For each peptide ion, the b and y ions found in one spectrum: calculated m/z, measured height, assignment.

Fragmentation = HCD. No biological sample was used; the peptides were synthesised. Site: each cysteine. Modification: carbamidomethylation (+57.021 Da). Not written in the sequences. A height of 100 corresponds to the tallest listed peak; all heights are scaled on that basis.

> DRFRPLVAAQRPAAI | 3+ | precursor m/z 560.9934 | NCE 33
797.46 [100] [y_8]
288.16 [64] [b_4^2+]
726.43 [57] [y_7]
705.42 [50] [y_13^2+]
132.10 [43] [y_1]
513.80 [43] [b_9^2+]
203.14 [36] [y_2]
371.23 [29] [y_4]
478.28 [29] [b_8^2+]
577.83 [29] [b_10^2+]
655.39 [29] [y_6]
896.53 [29] [y_9]
272.14 [14] [b_2]
393.22 [14] [b_6^2+]
399.24 [14] [y_8^2+]
442.76 [14] [b_7^2+]
527.33 [14] [y_5]
575.30 [14] [b_4]
655.88 [14] [b_11^2+]
1106.67 [14] [y_11]

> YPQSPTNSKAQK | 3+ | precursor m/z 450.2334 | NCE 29
593.31 [100] [y_11^2+]
561.34 [50] [y_5]
476.21 [39] [b_4]
675.38 [37] [y_6]
873.48 [36] [y_8]
960.51 [36] [y_9]
437.24 [35] [y_8^2+]
480.76 [33] [y_9^2+]
147.11 [32] [y_1]
544.79 [26] [y_10^2+]
474.30 [21] [y_4]
281.17 [17] [y_5^2+]
261.12 [14] [b_2]
338.19 [13] [y_6^2+]
389.18 [7] [b_3]
776.43 [7] [y_7]
674.31 [6] [b_6]
788.36 [6] [b_7]

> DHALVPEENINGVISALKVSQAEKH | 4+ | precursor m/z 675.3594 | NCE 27
790.94 [100] [y_15^2+]
536.28 [82] [b_5]
733.92 [45] [y_14^2+]
655.88 [41] [y_12^2+]
156.08 [36] [y_1]
1005.46 [27] [b_9]
437.21 [18] [b_4]
599.33 [18] [y_11^2+]
721.72 [18] [y_20^3+]
847.48 [18] [y_16^2+]
848.45 [14] [b_24^3+]
904.50 [14] [y_17^2+]
503.24 [9] [b_9^2+]
559.78 [9] [b_10^2+]
645.31 [9] [b_12^2+]
705.41 [9] [y_13^2+]
762.38 [9] [b_7]
891.42 [9] [b_8]
253.09 [5] [b_2]
324.13 [5] [b_3]
446.21 [5] [b_8^2+]